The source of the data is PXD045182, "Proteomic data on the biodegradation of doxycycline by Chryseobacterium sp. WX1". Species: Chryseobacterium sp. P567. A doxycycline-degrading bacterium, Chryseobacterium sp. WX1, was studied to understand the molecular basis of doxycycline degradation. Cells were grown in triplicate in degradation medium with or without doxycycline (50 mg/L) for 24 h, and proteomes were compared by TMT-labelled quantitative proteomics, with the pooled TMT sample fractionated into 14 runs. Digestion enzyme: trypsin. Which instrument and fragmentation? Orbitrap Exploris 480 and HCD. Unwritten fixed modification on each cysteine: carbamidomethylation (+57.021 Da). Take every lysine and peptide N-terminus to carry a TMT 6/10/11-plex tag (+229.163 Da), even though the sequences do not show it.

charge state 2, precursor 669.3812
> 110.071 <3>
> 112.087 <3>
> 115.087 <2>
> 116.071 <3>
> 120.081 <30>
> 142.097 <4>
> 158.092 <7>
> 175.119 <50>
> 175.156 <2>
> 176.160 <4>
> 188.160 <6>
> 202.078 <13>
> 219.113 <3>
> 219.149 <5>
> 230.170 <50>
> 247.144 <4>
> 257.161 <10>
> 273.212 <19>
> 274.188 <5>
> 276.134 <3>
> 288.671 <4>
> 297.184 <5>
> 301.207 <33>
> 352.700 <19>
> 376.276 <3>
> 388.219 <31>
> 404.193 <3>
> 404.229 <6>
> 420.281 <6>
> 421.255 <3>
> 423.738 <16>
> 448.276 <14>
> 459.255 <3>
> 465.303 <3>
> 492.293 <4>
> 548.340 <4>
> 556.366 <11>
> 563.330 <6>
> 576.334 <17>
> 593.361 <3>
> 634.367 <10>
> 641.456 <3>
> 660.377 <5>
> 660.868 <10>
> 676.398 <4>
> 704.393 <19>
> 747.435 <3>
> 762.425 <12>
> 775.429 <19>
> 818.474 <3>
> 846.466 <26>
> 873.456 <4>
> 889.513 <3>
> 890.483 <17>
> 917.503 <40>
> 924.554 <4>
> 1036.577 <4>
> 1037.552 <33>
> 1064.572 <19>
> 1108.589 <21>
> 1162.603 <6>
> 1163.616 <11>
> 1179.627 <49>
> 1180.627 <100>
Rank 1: AFQQAAAFVR
Estimated probability: 0.99
Calculated monoisotopic mass: 1336.7455 Da
Bond coverage: 9 of 9
Neutral mass: 1336.748 Da
Residues whose order the peaks leave open: none
Peak identities:
> 110.071 <3> [?]
> 112.087 <3> [immonium R-17]
> 115.087 <2> [?]
> 116.071 <3> [?]
> 120.081 <30> [immonium F]
> 142.097 <4> [?]
> 158.092 <7> [y1-17]
> 175.119 <50> [y1]
> 175.156 <2> [?]
> 176.160 <4> [?]
> 188.160 <6> [?]
> 202.078 <13> [?]
> 219.113 <3> [int AF]
> 219.149 <5> [int FV-28]
> 230.170 <50> [cleaved tag]
> 247.144 <4> [int FV]
> 257.161 <10> [y2-17]
> 273.212 <19> [a1]
> 274.188 <5> [y2]
> 276.134 <3> [int FQ]
> 288.671 <4> [?]
> 297.184 <5> [?]
> 301.207 <33> [b1]
> 352.700 <19> [?]
> 376.276 <3> [?]
> 388.219 <31> [?]
> 404.193 <3> [int FQQ]
> 404.229 <6> [y3-17]
> 420.281 <6> [a2]
> 421.255 <3> [y3]
> 423.738 <16> [?]
> 448.276 <14> [b2]
> 459.255 <3> [?]
> 465.303 <3> [?]
> 492.293 <4> [y4]
> 548.340 <4> [a3]
> 556.366 <11> [?]
> 563.330 <6> [y5]
> 576.334 <17> [b3]
> 593.361 <3> [?]
> 634.367 <10> [y6]
> 641.456 <3> [?]
> 660.377 <5> [p-18(2+)]
> 660.868 <10> [p-17(2+)]
> 676.398 <4> [a4]
> 704.393 <19> [b4]
> 747.435 <3> [a5]
> 762.425 <12> [y7]
> 775.429 <19> [b5]
> 818.474 <3> [a6]
> 846.466 <26> [b6]
> 873.456 <4> [y8-17]
> 889.513 <3> [a7]
> 890.483 <17> [y8]
> 917.503 <40> [b7]
> 924.554 <4> [?]
> 1036.577 <4> [a8]
> 1037.552 <33> [y9]
> 1064.572 <19> [b8]
> 1108.589 <21> [?]
> 1162.603 <6> [?]
> 1163.616 <11> [?]
> 1179.627 <49> [?]
> 1180.627 <100> [?]